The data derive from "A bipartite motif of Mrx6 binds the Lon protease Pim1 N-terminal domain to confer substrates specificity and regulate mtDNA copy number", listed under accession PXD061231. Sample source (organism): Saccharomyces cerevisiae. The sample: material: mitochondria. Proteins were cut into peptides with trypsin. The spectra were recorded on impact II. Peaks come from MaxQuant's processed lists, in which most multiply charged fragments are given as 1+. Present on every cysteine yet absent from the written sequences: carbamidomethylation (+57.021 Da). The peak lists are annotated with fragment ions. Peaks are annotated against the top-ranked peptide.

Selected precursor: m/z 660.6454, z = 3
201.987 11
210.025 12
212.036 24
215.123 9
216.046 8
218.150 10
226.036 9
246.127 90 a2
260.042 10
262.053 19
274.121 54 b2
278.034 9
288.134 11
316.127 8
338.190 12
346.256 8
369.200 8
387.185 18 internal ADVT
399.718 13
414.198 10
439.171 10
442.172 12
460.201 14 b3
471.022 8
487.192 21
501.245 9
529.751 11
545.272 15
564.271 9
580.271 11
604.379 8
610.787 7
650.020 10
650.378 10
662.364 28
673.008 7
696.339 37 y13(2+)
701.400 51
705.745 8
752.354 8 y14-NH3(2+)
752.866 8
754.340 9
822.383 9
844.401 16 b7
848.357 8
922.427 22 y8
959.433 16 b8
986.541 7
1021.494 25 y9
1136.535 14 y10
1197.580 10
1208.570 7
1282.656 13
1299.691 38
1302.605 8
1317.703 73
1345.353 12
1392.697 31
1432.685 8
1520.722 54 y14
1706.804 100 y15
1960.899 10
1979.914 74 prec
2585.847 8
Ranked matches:
* CLWEALADVTNDDMAKK (90%)
Modified residues: only the fixed ones; Theoretical neutral mass: 1978.9128 Da; Error: +0.8 ppm; Intensity explained: 44%; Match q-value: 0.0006; Protein match: DnaJ homolog 1, mitochondrial (MDJ1, P35191)